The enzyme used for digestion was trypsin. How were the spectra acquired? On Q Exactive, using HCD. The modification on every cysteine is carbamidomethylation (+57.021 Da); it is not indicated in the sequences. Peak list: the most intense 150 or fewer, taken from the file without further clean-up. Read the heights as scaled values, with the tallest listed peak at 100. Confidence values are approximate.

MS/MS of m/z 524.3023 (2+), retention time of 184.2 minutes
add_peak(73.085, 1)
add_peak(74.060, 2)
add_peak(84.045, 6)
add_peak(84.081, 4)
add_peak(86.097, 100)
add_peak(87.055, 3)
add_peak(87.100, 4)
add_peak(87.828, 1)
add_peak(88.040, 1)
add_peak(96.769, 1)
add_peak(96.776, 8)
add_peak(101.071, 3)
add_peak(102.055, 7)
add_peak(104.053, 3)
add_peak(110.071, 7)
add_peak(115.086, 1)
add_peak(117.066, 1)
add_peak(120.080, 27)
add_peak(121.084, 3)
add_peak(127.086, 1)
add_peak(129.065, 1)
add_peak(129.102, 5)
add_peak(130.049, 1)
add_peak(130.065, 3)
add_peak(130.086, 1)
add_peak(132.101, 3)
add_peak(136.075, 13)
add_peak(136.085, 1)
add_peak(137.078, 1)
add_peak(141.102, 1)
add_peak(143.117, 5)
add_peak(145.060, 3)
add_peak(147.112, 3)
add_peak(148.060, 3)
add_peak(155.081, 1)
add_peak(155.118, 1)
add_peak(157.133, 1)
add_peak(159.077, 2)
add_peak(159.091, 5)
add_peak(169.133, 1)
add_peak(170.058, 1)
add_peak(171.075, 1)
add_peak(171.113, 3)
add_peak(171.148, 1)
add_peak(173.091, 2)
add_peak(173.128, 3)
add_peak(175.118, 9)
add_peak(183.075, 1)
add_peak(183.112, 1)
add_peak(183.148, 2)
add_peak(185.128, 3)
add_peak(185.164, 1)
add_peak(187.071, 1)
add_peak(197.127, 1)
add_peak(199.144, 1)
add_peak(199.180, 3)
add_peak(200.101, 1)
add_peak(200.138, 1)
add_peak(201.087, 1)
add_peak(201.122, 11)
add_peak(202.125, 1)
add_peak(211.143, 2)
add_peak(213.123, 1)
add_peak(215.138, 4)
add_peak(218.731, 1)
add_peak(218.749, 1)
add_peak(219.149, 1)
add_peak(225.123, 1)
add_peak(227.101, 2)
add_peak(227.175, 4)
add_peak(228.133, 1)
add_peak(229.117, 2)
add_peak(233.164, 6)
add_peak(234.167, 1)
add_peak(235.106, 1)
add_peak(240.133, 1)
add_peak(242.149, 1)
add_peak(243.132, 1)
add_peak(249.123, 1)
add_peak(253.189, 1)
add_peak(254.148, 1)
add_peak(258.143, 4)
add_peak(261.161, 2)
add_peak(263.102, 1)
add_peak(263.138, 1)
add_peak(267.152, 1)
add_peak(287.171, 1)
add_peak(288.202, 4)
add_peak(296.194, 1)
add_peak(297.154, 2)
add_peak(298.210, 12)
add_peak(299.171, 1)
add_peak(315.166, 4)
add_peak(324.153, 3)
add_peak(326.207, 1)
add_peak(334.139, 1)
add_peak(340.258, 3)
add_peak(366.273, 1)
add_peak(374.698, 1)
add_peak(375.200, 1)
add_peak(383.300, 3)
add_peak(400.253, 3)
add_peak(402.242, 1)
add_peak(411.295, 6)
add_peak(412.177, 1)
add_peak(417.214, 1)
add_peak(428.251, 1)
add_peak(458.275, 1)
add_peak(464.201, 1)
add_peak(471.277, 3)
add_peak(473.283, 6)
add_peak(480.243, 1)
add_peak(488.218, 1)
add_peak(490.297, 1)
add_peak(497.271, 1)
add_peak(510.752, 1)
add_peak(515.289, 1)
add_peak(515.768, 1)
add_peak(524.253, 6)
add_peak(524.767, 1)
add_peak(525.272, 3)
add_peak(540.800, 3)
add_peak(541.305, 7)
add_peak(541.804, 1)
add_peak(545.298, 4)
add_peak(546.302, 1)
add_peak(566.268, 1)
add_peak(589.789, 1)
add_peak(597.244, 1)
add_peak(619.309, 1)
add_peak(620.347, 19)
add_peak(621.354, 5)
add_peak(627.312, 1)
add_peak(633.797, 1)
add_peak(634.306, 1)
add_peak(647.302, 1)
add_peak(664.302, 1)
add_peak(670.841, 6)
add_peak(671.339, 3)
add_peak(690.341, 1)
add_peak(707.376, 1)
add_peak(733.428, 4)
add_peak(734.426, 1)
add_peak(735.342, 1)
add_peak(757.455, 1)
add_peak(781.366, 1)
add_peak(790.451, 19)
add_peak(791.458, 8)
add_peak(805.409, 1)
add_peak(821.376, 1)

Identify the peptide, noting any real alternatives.
SGLGLFANLR (confidence 99%)

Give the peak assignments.
ion	m/z
Imm-L/I	86.097
Imm-N	87.055
Imm-L/I isotope	87.100
a2	117.066
Imm-F	120.080
Imm-F isotope	121.084
internal GL-CO	143.117
b2	145.060
internal GL	171.113
y1	175.118
internal NL-CO	200.138
internal NL	228.133
b3-H2O	240.133
b3	258.143
a4	287.171
y2	288.202
b4-H2O	297.154
internal ANL	299.171
b4	315.166
a5	400.253
y3	402.242
b5	428.251
y4	473.283
p-H2O 2+	515.289
y5	620.347
y5 isotope	621.354
y6	733.428
y6 isotope	734.426
y7	790.451
y7 isotope	791.458

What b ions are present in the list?
b2, b3, b4 and b5.

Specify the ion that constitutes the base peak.
Peak at m/z 86.097, assigned Imm-L/I: the immonium ion of leucine or isoleucine.